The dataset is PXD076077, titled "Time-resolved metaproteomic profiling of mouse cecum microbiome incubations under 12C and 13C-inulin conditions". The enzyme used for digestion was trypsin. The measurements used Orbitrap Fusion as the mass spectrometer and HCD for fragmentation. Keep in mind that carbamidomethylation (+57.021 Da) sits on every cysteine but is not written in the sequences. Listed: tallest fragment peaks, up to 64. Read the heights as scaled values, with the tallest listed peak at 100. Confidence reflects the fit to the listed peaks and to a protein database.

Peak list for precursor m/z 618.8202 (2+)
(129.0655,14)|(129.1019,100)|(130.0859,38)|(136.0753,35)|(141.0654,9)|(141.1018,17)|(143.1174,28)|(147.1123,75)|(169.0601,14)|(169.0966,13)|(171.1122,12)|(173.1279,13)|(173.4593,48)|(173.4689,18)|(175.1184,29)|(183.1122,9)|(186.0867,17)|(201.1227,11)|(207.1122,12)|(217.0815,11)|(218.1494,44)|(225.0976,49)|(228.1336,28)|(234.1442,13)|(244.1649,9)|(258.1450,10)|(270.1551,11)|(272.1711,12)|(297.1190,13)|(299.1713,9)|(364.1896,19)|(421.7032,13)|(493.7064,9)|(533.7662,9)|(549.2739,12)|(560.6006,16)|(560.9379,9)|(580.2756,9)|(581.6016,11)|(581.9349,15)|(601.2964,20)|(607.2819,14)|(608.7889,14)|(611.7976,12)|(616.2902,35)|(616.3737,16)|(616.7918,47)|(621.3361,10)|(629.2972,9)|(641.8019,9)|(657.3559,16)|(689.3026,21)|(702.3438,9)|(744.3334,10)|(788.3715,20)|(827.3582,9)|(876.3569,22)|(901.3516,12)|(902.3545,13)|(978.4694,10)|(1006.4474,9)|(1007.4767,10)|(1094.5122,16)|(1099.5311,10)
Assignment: GLGAGSHPEVGQK
How sure: very likely, 90%
Modifications: none
Elemental formula: C52H85N17O18
Precursor mass error: -0.0 ppm
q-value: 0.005
Measured neutral mass: 1235.626 Da
Order taken from the database: G1-L2, G5-H7, P8-Q12
Peak labels:
(129.0655,14) (?)|(129.1019,100) (y1-H2O)|(130.0859,38) (y1-NH3)|(136.0753,35) (?)|(141.0654,9) (?)|(141.1018,17) (?)|(143.1174,28) (a2)|(147.1123,75) (y1)|(169.0601,14) (?)|(169.0966,13) (?)|(171.1122,12) (b2)|(173.1279,13) (?)|(173.4593,48) (?)|(173.4689,18) (?)|(175.1184,29) (?)|(183.1122,9) (?)|(186.0867,17) (internal-GAG)|(201.1227,11) (?)|(207.1122,12) (?)|(217.0815,11) (?)|(218.1494,44) (?)|(225.0976,49) (?)|(228.1336,28) (b3)|(234.1442,13) (?)|(244.1649,9) (?)|(258.1450,10) (y2-NH3)|(270.1551,11) (?)|(272.1711,12) (?)|(297.1190,13) (?)|(299.1713,9) (b4)|(364.1896,19) (?)|(421.7032,13) (?)|(493.7064,9) (?)|(533.7662,9) (y11++)|(549.2739,12) (?)|(560.6006,16) (?)|(560.9379,9) (?)|(580.2756,9) (?)|(581.6016,11) (?)|(581.9349,15) (?)|(601.2964,20) (?)|(607.2819,14) (?)|(608.7889,14) (?)|(611.7976,12) (?)|(616.2902,35) (?)|(616.3737,16) (?)|(616.7918,47) (?)|(621.3361,10) (?)|(629.2972,9) (?)|(641.8019,9) (?)|(657.3559,16) (y6)|(689.3026,21) (?)|(702.3438,9) (?)|(744.3334,10) (?)|(788.3715,20) (b9-H2O)|(827.3582,9) (?)|(876.3569,22) (?)|(901.3516,12) (?)|(902.3545,13) (?)|(978.4694,10) (?)|(1006.4474,9) (?)|(1007.4767,10) (?)|(1094.5122,16) (?)|(1099.5311,10) (?)